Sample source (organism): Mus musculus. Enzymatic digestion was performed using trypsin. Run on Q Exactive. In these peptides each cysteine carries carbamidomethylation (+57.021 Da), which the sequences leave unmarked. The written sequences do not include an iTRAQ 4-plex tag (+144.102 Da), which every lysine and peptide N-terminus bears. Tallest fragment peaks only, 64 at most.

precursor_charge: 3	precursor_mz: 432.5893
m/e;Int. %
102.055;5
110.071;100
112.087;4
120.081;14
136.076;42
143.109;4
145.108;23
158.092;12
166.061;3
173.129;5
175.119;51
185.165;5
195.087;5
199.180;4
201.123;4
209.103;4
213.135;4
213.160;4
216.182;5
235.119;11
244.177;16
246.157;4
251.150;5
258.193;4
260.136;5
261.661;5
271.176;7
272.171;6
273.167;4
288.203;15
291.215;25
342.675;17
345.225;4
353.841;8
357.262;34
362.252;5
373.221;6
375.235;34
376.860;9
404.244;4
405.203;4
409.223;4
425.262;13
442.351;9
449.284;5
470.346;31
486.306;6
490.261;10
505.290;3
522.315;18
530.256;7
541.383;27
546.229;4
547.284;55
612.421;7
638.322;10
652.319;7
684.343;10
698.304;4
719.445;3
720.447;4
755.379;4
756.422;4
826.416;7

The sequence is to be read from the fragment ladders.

At charge 3+, a precursor m/z of 432.5893 gives a neutral mass of 1294.746 Da.

Start at 19.018 (water plus a proton) and follow the y series from the C-terminus:
y1 175.119: +156.101 = R
y2 288.203: +113.084 = L/I
y3 375.235: +87.032 = S
y4 490.261: +115.026 = perhaps D
y5 547.284: +57.023 = G
y6 684.343: +137.059 = H
y7 755.379: +71.036 = A
y8 826.416: +71.037 = A
Step from the last y ion to MH+: 469.34 = an unassigned stretch

Series: b; read from: N-terminus; start: a proton (1.007):
b1 244.177: +243.170 = V with the terminal +144.10
b2 357.262: +113.085 = L/I
b3 470.346: +113.084 = L/I
b4 541.383: +71.037 = A
b5 612.421: +71.038 = A

So far the sequence reads VLLAAHG{115.026}SLR, with masses in place of the unread parts. L is written for L/I.

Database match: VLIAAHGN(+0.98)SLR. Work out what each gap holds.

115.026 Da is N(+0.98), whose residues add up to 115.027.
The peptide's calculated mass is 1294.748 Da.

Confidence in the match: near certain, 98%
Identified fragments: immonium H = 110.071 | y5 = 547.284 | y1 = 175.119 | b2 = 357.262 | y3 = 375.235 | b3 = 470.346 | b4 = 541.383 | tag ion = 145.108 | y6++ = 342.675 | b1 = 244.177 | y2 = 288.203 | y1-NH3 = 158.092 | y6 = 684.343 | y4 = 490.261 | a3 = 442.351 | b5 = 612.421 | y8 = 826.416 | y2-NH3 = 271.176 | y5-NH3 = 530.256 | a1 = 216.182 | internal HG = 195.087 | internal SL-CO = 173.129 | y8-NH3++ = 405.203 | y7 = 755.379 | internal AH = 209.103 | immonium R-NH3 = 112.087 | internal SL = 201.123